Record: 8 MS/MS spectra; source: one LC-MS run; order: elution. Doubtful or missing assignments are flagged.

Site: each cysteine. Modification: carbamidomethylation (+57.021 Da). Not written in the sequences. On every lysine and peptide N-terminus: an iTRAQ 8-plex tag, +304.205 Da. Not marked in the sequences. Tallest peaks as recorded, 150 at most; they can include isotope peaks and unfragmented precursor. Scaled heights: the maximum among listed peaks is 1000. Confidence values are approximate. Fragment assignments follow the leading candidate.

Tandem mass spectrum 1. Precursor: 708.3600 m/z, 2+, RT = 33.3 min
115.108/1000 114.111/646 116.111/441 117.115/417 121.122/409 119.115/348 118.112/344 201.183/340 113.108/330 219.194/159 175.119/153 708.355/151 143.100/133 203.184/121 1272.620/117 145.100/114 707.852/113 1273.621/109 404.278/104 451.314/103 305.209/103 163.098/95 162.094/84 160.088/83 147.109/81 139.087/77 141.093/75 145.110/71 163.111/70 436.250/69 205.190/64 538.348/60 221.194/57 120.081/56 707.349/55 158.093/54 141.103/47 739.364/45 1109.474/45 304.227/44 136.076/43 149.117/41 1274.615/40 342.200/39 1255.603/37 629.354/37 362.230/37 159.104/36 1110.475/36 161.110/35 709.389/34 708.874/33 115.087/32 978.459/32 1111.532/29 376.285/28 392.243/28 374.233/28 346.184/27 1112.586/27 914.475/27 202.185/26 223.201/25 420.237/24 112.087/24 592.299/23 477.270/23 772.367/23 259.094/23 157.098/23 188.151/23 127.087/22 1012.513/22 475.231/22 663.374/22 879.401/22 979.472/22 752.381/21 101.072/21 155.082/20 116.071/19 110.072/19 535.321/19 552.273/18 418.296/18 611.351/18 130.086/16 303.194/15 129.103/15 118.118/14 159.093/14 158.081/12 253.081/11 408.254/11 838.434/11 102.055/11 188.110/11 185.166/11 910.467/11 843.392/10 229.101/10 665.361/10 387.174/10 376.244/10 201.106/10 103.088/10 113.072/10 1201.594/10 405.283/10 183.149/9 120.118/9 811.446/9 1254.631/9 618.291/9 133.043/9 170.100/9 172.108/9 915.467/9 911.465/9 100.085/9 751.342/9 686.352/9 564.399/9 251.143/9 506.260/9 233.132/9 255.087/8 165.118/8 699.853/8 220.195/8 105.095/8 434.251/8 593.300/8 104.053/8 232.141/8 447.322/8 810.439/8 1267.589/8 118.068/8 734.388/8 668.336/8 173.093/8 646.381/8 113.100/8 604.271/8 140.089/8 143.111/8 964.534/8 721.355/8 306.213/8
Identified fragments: 101.07 (Imm-Q) | 102.06 (Imm-E) | 104.05 (Imm-M) | 112.09 (Imm-R-17) | 113.11 (tag reporter) | 114.11 (tag reporter) | 115.11 (tag reporter) | 116.11 (tag reporter) | 117.12 (tag reporter) | 118.11 (tag reporter) | 118.12 (tag reporter) | 119.12 (tag reporter) | 120.12 (tag reporter) | 121.12 (tag reporter) | 158.09 (y1-17) | 175.12 (y1) | 232.14 (y2) | 346.18 (y3) | 408.25 (a1) | 436.25 (b1) | 475.23 (y4) | 535.32 (b2) | 604.27 (y5) | 663.37 (b3) | 751.34 (y6) | 810.44 (b4) | 811.45 (b4 M+1) | 879.40 (y7) | 978.46 (y8)
Possible sequences:
* MVQFEENGR selected as M+2 - possible

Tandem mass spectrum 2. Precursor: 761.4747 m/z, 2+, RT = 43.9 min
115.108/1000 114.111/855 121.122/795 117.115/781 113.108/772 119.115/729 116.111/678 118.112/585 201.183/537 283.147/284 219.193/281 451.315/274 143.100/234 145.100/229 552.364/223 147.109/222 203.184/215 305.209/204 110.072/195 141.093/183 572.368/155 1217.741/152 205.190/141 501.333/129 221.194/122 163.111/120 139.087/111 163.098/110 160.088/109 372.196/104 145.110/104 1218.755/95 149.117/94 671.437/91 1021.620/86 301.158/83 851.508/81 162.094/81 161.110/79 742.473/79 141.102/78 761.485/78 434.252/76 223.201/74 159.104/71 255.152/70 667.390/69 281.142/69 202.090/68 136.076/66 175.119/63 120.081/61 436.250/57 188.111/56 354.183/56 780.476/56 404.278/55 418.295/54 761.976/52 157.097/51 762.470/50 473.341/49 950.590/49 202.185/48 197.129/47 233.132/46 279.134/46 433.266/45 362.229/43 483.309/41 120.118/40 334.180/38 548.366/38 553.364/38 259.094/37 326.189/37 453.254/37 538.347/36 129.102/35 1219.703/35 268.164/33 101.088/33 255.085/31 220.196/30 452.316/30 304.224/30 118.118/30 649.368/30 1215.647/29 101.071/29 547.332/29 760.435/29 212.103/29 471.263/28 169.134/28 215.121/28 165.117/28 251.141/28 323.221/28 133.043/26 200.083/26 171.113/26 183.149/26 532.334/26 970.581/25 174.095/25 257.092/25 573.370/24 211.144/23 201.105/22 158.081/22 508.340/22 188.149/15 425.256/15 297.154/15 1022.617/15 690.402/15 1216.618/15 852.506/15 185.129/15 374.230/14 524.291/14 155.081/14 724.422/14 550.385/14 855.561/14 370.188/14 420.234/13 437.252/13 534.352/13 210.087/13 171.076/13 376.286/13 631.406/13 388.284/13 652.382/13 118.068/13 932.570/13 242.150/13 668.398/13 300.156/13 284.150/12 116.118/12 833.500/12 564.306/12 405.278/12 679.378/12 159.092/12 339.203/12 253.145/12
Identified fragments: 113.11 (tag reporter) | 114.11 (tag reporter) | 115.11 (tag reporter) | 116.11 (tag reporter) | 116.12 (tag reporter) | 117.12 (tag reporter) | 118.11 (tag reporter) | 118.12 (tag reporter) | 119.12 (tag reporter) | 120.12 (tag reporter) | 121.12 (tag reporter) | 305.21 (intact tag) | 451.32 (y1) | 452.32 (y1 M+1) | 473.34 (a2) | 501.33 (b2) | 534.35 (y2-18) | 552.36 (y2) | 553.36 (y2 M+1) | 572.37 (b3) | 573.37 (b3 M+1) | 667.39 (y3) | 668.40 (y3 M+1) | 671.44 (b4) | 742.47 (b5) | 780.48 (y4) | 833.50 (y5-18) | 851.51 (y5) | 852.51 (y5 M+1) | 855.56 (b6) | 932.57 (y6-18) | 950.59 (y6) | 970.58 (b7) | 1021.62 (y7) | 1022.62 (y7 M+1)
Possible sequences:
* PVAVALDTK - confident
Modifications: only the fixed ones | Formula: C55[13C]14H120N16[15N]2O19 | Mass error: -2.6 ppm | Taxon: Homo sapiens

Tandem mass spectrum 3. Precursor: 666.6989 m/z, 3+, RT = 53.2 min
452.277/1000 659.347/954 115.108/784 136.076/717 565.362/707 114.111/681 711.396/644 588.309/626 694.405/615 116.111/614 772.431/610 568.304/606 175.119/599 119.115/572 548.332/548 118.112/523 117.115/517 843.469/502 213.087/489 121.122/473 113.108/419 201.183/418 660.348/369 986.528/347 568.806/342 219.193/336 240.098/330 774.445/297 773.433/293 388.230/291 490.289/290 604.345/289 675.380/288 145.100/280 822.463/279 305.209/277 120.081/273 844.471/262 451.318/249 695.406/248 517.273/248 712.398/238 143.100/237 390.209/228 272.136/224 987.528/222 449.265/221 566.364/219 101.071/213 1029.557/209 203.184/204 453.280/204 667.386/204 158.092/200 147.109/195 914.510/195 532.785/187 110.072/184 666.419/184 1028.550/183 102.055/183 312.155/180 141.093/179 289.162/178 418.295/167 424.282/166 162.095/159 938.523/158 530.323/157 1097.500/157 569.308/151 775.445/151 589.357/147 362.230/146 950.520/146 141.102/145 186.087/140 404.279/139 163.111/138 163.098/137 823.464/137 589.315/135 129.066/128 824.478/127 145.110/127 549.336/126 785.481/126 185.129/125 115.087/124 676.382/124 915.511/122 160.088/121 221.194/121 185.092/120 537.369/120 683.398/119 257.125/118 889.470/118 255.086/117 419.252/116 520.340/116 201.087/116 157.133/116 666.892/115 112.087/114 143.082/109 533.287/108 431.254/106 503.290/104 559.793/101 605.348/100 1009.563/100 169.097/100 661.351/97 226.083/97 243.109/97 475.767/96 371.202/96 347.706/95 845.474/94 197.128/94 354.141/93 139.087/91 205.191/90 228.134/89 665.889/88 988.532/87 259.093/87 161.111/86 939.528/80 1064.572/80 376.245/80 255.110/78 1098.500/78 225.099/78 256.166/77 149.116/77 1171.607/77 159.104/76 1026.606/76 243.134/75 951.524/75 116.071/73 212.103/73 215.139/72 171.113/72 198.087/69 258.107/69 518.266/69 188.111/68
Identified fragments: 112.09 (Imm-R-17) | 113.11 (tag reporter) | 114.11 (tag reporter) | 115.11 (tag reporter) | 116.11 (tag reporter) | 117.12 (tag reporter) | 118.11 (tag reporter) | 119.12 (tag reporter) | 121.12 (tag reporter) | 136.08 (Imm-Y) | 158.09 (y1-17) | 175.12 (y1) | 186.09 (GGA internal) | 228.13 (IGG internal) | 272.14 (y3-17) | 289.16 (y3) | 312.16 (PDV internal) | 362.23 (b1) | 390.21 (y4) | 431.25 (b2-18) | 449.27 (b2) | 503.29 (y5) | 520.34 (a3) | 530.32 (b3-18) | 548.33 (b3) | 549.34 (b3 M+1) | 604.35 (y6) | 605.35 (y6 M+1) | 675.38 (y7) | 676.38 (y7 M+1) | 683.40 (a4) | 711.40 (b4) | 712.40 (b4 M+1) | 774.45 (y8) | 775.45 (y8 M+1) | 824.48 (b5) | 889.47 (y9) | 938.52 (b7) | 939.53 (b7 M+1) | 986.53 (y10) | 987.53 (y10 M+1) | 988.53 (y10 M+2) | 1009.56 (b8) | 1171.61 (y13)
Possible sequences:
* GSVYIGGAPDVATLTGGR selected as M+3 - confident
Modifications: only the fixed ones | Formula: C80[13C]7H143N24[15N]O28 | Taxon: Homo sapiens

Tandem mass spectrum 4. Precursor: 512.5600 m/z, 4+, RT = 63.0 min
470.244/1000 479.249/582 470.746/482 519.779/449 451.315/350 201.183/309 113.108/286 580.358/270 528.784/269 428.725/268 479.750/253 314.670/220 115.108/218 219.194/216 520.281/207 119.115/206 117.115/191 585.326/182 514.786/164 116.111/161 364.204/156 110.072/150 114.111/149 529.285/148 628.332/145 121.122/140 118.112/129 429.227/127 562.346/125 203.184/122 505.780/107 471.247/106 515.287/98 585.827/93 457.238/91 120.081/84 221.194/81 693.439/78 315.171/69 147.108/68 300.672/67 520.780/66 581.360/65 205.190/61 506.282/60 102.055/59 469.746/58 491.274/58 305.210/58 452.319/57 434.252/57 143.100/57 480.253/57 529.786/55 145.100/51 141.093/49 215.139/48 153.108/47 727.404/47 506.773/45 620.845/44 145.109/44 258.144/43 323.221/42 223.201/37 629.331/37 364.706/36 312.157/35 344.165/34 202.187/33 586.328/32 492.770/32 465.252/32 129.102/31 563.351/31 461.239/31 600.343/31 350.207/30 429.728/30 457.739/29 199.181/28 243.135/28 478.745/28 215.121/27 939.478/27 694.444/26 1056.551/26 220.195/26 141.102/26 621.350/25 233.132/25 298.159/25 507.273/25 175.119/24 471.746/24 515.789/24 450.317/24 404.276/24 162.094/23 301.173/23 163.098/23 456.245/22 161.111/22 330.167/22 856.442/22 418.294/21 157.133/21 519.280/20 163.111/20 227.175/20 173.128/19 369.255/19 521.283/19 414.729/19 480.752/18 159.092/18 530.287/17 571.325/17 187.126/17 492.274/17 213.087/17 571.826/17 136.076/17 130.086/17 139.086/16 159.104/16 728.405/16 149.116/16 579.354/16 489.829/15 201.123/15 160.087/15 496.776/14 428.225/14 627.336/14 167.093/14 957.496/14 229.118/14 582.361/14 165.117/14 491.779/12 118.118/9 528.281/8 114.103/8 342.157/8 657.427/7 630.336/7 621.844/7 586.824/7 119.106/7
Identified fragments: 102.06 (Imm-E) | 110.07 (Imm-H) | 113.11 (tag reporter) | 114.10 (tag reporter) | 114.11 (tag reporter) | 115.11 (tag reporter) | 116.11 (tag reporter) | 117.12 (tag reporter) | 118.11 (tag reporter) | 118.12 (tag reporter) | 119.11 (tag reporter) | 119.12 (tag reporter) | 121.12 (tag reporter) | 173.13 (TV-28 internal) | 199.18 (LL-28 internal) | 201.12 (TV internal) | 215.14 (LE-28 internal) | 227.18 (LL internal) | 229.12 (VE internal) | 243.14 (LE internal) | 305.21 (intact tag) | 312.16 (VET-18 internal) | 314.67 (b3(2+)) | 315.17 (b3(2+) M+1) | 330.17 (VET internal) | 364.20 (b4(2+)) | 364.71 (b4(2+) M+1) | 428.73 (b5(2+)) | 429.23 (b5(2+) M+1) | 429.73 (b5(2+) M+2) | 434.25 (b1) | 451.32 (y1) | 452.32 (y1 M+1) | 470.24 (b6-18(2+)) | 470.75 (b6-18(2+) M+1) | 471.25 (b6-18(2+) M+2) | 471.75 (b6-18(2+) M+3) | 479.25 (b6(2+)) | 479.75 (b6(2+) M+1) | 480.25 (b6(2+) M+2) | 480.75 (b6(2+) M+3) | 491.27 (b2) | 492.27 (b2 M+1) | 519.78 (b7-18(2+)) | 520.28 (b7-18(2+) M+1) | 520.78 (b7-18(2+) M+2) | 521.28 (b7-18(2+) M+3) | 528.78 (b7(2+)) | 529.29 (b7(2+) M+1) | 529.79 (b7(2+) M+2) | 530.29 (b7(2+) M+3) | 562.35 (y2-18) | 563.35 (y2-18 M+1) | 580.36 (y2) | 581.36 (y2 M+1) | 582.36 (y2 M+2) | 585.33 (b8(2+)) | 585.83 (b8(2+) M+1) | 586.33 (b8(2+) M+2) | 586.82 (b8(2+) M+3) | 600.34 (a3) | 620.85 (b9(2+)) | 621.35 (b9(2+) M+1) | 628.33 (b3) | 629.33 (b3 M+1) | 630.34 (b3 M+2) | 693.44 (y3) | 694.44 (y3 M+1) | 727.40 (b4) | 728.41 (b4 M+1) | 856.44 (b5) | 939.48 (b6-18) | 957.50 (b6) | 1056.55 (b7)
Possible sequences:
* EGHVETVLALLEK selected as M+1 - confident
Modifications: only the fixed ones | Formula: C78[13C]14H156N22[15N]2O27 | Taxon: Homo sapiens

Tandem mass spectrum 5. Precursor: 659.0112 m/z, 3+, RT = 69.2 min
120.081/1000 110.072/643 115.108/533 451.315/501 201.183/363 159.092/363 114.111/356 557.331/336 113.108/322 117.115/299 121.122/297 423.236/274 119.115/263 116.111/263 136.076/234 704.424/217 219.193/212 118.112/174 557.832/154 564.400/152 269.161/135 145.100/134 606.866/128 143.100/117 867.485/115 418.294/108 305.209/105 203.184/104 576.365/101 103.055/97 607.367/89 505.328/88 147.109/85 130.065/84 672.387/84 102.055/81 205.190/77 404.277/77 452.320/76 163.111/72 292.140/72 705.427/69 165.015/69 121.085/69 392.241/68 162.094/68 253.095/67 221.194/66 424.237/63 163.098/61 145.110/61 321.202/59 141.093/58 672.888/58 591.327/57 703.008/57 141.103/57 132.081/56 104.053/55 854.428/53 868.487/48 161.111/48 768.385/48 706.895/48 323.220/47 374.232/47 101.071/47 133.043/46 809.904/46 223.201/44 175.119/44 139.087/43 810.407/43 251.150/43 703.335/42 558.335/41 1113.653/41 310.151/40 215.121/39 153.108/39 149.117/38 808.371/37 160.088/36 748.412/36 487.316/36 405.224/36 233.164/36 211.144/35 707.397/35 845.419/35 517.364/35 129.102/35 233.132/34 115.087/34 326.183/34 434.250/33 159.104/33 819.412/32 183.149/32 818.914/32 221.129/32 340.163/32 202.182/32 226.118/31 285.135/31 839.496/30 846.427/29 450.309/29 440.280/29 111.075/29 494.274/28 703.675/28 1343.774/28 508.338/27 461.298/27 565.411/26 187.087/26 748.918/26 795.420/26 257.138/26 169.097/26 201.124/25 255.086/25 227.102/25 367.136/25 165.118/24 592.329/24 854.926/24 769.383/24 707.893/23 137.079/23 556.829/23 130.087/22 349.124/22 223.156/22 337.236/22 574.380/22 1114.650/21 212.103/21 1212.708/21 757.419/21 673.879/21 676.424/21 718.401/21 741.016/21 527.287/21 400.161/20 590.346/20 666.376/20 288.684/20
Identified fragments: 101.07 (Imm-Q) | 110.07 (Imm-H) | 111.08 (Imm-H M+1) | 113.11 (tag reporter) | 114.11 (tag reporter) | 115.11 (tag reporter) | 116.11 (tag reporter) | 117.12 (tag reporter) | 118.11 (tag reporter) | 119.12 (tag reporter) | 121.12 (tag reporter) | 133.04 (Imm-C(cam)) | 136.08 (Imm-Y) | 137.08 (Imm-Y M+1) | 159.09 (Imm-W) | 226.12 (APG internal) | 251.15 (y2-18) | 269.16 (y2) | 292.14 (PGH internal) | 326.18 (y3) | 392.24 (b1) | 405.22 (y4-18) | 423.24 (y4) | 424.24 (y4 M+1) | 487.32 (b2-18) | 494.27 (y5) | 505.33 (b2) | 576.37 (b3) | 591.33 (y6) | 592.33 (y6 M+1) | 704.42 (b4) | 705.43 (b4 M+1) | 808.37 (y8) | 839.50 (a5) | 867.49 (b5) | 868.49 (b5 M+1)
Possible sequences:
* SIAQYWLGCPAPGHL selected as M+1 - confident
Modifications: only the fixed ones | Formula: C84[13C]7H136N23[15N]O23S | Taxon: Homo sapiens

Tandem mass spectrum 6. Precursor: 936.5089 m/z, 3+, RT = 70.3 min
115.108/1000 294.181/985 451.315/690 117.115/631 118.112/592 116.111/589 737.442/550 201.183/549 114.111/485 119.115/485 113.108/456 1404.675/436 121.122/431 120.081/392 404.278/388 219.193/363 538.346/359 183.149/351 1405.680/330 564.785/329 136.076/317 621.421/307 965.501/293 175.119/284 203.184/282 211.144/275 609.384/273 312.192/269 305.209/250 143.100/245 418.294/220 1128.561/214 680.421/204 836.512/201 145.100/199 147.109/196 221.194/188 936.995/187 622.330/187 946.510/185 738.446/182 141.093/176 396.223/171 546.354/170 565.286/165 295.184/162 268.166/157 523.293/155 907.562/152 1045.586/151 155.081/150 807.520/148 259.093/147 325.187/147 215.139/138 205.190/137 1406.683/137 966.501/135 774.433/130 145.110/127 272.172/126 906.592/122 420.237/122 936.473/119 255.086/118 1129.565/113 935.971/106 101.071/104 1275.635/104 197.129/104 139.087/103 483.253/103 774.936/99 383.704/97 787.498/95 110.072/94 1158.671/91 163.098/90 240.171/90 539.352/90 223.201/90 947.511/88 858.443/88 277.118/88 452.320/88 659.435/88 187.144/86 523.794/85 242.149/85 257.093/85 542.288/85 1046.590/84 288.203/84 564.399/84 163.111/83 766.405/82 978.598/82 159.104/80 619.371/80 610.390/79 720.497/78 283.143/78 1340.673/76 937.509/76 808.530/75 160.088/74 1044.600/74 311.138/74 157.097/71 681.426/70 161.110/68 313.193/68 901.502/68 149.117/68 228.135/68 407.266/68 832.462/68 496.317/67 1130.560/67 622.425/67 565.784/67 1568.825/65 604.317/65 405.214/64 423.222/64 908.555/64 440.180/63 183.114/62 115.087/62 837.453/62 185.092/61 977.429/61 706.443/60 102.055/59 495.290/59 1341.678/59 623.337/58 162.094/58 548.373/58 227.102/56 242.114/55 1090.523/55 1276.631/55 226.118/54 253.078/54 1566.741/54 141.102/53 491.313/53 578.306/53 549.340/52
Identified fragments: 101.07 (Imm-Q) | 102.06 (Imm-E) | 113.11 (tag reporter) | 114.11 (tag reporter) | 115.11 (tag reporter) | 116.11 (tag reporter) | 117.12 (tag reporter) | 118.11 (tag reporter) | 119.12 (tag reporter) | 121.12 (tag reporter) | 136.08 (Imm-Y) | 228.14 (AVG internal) | 242.15 (AAV internal) | 294.18 (PLT-18 internal) | 295.18 (PLT-18 internal M+1) | 305.21 (intact tag) | 312.19 (PLT internal) | 313.19 (PLT internal M+1) | 404.28 (b1) | 440.18 (YFE internal) | 451.32 (y1) | 452.32 (y1 M+1) | 491.31 (b2) | 538.35 (y2) | 539.35 (y2 M+1) | 609.38 (y3) | 610.39 (y3 M+1) | 619.37 (b3) | 680.42 (y4) | 681.43 (y4 M+1) | 737.44 (y5) | 738.45 (y5 M+1) | 766.41 (b4) | 836.51 (y6) | 837.45 (b5) | 901.50 (b6-64) | 907.56 (y7) | 937.51 (a6) | 965.50 (b6) | 966.50 (b6 M+1) | 978.60 (y8) | 1128.56 (b7) | 1129.57 (b7 M+1) | 1130.56 (b7 M+2) | 1275.64 (b8) | 1276.63 (b8 M+1) | 1340.67 (b9-64) | 1341.68 (b9-64 M+1) | 1404.68 (b9) | 1405.68 (b9 M+1) | 1406.68 (b9 M+2)
Possible sequences:
* VSQM[+15.9949]AQYFEPLTLAAVGAASK selected as M+1 - confident
Modifications: oxidation on M4 | Formula: C112[13C]14H204N30[15N]2O37S | Taxon: Homo sapiens

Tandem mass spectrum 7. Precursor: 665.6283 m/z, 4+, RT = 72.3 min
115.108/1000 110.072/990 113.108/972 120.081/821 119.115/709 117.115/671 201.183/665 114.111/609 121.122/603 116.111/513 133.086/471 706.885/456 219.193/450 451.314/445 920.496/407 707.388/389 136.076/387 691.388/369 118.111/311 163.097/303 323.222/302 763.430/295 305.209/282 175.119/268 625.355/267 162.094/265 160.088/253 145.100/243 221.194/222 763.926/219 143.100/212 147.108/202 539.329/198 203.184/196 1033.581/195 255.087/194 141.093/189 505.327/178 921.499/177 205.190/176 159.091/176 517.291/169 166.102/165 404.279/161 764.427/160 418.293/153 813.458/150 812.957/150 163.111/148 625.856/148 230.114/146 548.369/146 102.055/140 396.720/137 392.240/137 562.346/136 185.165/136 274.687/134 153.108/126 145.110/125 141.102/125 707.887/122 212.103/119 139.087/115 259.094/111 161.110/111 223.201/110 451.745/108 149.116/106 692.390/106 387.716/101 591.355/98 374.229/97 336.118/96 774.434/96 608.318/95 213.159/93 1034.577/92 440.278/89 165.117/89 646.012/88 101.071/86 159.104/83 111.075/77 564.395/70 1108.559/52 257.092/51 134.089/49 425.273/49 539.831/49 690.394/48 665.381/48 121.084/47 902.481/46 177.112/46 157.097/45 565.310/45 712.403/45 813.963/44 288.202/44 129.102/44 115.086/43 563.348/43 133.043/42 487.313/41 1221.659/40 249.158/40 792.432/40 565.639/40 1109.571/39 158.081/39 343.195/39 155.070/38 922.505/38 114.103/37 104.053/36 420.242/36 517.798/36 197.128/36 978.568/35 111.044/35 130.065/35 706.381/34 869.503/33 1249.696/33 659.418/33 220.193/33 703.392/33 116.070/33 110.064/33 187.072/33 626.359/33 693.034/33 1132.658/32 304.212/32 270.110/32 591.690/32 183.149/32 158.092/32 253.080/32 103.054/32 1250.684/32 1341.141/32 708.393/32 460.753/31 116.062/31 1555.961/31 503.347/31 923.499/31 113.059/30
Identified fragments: 101.07 (Imm-Q) | 102.06 (Imm-E) | 113.11 (tag reporter) | 114.10 (tag reporter) | 114.11 (tag reporter) | 115.11 (tag reporter) | 116.11 (tag reporter) | 117.12 (tag reporter) | 118.11 (tag reporter) | 119.12 (tag reporter) | 121.12 (tag reporter) | 136.08 (Imm-Y) | 158.09 (y1-17) | 175.12 (y1) | 304.21 (y2(2+)) | 305.21 (intact tag) | 336.12 (YGD internal) | 343.20 (TQL internal) | 392.24 (b1) | 425.27 (y4(2+)) | 487.31 (b2-18) | 505.33 (b2) | 539.33 (y6(2+)) | 539.83 (y6(2+) M+1) | 562.35 (b3) | 563.35 (b3 M+1) | 625.36 (y8(2+)) | 625.86 (y8(2+) M+1) | 626.36 (y8(2+) M+2) | 691.39 (b4) | 692.39 (b4 M+1) | 706.89 (y9(2+)) | 707.39 (y9(2+) M+1) | 707.89 (y9(2+) M+2) | 708.39 (y9(2+) M+3) | 763.43 (y10(2+)) | 763.93 (y10(2+) M+1) | 764.43 (y10(2+) M+2) | 774.43 (b5-18) | 792.43 (b5) | 812.96 (y11(2+)) | 813.46 (y11(2+) M+1) | 813.96 (y11(2+) M+2) | 869.50 (y12(2+)) | 902.48 (b6-18) | 920.50 (b6) | 921.50 (b6 M+1) | 922.51 (b6 M+2) | 978.57 (y5) | 1033.58 (b7) | 1034.58 (b7 M+1) | 1132.66 (b8) | 1249.70 (y8)
Possible sequences:
* SLGETQLVLYGDVEELKR selected as M+2 - confident
Modifications: only the fixed ones | Formula: C104[13C]14H197N29[15N]2O37 | Taxon: Homo sapiens

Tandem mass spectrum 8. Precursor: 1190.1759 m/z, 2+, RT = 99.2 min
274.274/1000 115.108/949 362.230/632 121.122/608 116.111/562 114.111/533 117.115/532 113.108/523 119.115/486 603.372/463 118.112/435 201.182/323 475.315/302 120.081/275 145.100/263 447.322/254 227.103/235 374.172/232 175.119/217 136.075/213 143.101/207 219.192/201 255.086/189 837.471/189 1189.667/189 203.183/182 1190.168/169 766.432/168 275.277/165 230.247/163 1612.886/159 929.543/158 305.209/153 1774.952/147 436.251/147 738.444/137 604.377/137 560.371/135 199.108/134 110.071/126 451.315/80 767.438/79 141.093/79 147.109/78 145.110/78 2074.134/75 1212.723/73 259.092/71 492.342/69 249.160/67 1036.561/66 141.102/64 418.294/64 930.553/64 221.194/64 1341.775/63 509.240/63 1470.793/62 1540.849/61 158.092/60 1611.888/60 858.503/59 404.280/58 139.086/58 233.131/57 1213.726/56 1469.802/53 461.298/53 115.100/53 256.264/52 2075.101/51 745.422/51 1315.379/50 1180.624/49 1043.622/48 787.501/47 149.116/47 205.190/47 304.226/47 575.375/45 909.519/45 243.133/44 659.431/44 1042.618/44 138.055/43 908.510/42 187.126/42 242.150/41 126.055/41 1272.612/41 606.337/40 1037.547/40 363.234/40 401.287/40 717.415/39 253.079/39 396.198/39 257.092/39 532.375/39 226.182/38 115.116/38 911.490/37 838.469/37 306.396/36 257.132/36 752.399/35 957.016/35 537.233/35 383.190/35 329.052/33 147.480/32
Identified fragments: 113.11 (tag reporter) | 114.11 (tag reporter) | 115.11 (tag reporter) | 115.12 (tag reporter) | 116.11 (tag reporter) | 117.12 (tag reporter) | 118.11 (tag reporter) | 119.12 (tag reporter) | 121.12 (tag reporter) | 136.08 (Imm-Y) | 158.09 (y1-17) | 175.12 (y1) | 305.21 (intact tag) | 362.23 (b1) | 363.23 (b1 M+1) | 401.29 (y3) | 447.32 (a2) | 475.32 (b2) | 575.38 (a3) | 603.37 (b3) | 604.38 (b3 M+1) | 738.44 (a4) | 745.42 (y6) | 766.43 (b4) | 767.44 (b4 M+1) | 837.47 (b5) | 838.47 (b5 M+1) | 858.50 (y7) | 908.51 (b6) | 909.52 (b6 M+1) | 929.54 (y8) | 930.55 (y8 M+1) | 1036.56 (b7) | 1042.62 (y9) | 1043.62 (y9 M+1) | 1212.72 (y11) | 1213.73 (y11 M+1) | 1341.78 (y12) | 1469.80 (y13) | 1470.79 (y13 M+1) | 1540.85 (y14) | 1611.89 (y15) | 1612.89 (y15 M+1) | 1774.95 (y16)
Possible sequences:
* GLQYAAQEGLLALQSELLR selected as M+2 - confident
Modifications: only the fixed ones | Formula: C99[13C]7H177N28[15N]O32 | Taxon: Homo sapiens

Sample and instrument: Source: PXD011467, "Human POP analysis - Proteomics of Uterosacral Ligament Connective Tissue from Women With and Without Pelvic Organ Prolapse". The sample was taken from Homo sapiens. The study looks for proteins that differ in uterosacral ligament connective tissue between women with pelvic organ prolapse and control women. Tissue from four prolapse patients and four controls was labelled with iTRAQ, and the labelled samples were pooled and analysed together; candidates were checked by western blot. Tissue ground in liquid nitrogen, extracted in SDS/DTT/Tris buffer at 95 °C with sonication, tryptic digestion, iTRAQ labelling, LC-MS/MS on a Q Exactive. Sample details: material: uterosacral ligament connective tissue. The digest was prepared with trypsin. What were the spectra measured on? Q Exactive.